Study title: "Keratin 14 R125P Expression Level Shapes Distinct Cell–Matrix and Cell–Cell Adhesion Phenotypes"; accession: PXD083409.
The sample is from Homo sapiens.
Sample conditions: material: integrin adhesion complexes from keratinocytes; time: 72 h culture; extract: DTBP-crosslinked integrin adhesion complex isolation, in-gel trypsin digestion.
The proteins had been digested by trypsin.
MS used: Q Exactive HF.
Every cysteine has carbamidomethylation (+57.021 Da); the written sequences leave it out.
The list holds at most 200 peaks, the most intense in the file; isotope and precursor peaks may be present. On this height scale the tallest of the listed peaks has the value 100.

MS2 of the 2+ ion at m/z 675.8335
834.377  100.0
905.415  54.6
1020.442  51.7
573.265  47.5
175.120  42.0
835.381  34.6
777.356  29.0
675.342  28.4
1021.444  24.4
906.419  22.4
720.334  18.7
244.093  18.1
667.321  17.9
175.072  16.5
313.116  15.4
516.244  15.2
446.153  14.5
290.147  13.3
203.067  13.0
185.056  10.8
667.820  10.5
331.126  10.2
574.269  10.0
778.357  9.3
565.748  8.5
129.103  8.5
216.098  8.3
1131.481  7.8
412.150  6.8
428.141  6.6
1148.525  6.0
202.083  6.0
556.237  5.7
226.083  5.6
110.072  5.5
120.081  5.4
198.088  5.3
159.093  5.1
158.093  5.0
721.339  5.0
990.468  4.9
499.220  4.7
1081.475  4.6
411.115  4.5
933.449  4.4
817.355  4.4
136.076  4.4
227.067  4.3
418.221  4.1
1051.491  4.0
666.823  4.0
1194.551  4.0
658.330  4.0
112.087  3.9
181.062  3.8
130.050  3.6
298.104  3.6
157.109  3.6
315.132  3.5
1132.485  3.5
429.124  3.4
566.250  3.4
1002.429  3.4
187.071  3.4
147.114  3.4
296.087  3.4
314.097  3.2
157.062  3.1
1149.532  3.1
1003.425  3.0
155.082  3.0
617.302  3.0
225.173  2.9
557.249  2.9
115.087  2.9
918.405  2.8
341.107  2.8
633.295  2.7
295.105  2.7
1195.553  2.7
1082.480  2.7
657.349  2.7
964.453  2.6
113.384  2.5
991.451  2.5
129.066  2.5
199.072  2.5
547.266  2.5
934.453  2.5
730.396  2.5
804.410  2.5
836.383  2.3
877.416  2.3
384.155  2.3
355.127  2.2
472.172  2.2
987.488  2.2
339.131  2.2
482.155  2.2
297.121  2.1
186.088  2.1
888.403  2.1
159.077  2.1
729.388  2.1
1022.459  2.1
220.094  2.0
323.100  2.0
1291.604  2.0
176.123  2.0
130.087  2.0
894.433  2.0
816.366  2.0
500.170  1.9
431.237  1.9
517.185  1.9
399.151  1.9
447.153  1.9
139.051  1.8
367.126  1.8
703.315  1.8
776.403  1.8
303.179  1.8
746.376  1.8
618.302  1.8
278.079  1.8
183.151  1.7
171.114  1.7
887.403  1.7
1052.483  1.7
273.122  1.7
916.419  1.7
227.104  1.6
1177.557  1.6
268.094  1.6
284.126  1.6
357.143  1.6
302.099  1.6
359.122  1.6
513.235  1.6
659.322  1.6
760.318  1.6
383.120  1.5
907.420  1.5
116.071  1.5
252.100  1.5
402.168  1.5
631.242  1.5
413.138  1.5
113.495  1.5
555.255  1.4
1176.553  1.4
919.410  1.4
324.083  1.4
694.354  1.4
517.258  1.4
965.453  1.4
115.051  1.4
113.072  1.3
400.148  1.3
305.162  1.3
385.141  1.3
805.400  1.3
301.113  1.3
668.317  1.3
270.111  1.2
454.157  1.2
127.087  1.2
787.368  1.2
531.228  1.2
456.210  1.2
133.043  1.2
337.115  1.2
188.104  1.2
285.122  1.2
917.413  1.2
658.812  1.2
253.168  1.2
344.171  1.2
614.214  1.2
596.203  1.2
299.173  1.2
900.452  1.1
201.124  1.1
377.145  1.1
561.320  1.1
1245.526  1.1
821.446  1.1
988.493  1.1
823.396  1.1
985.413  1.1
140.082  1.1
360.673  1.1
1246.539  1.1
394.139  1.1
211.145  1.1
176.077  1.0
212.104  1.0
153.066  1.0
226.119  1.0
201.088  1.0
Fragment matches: none made
Top hit: unidentified
Precursor neutral mass: 1349.652 Da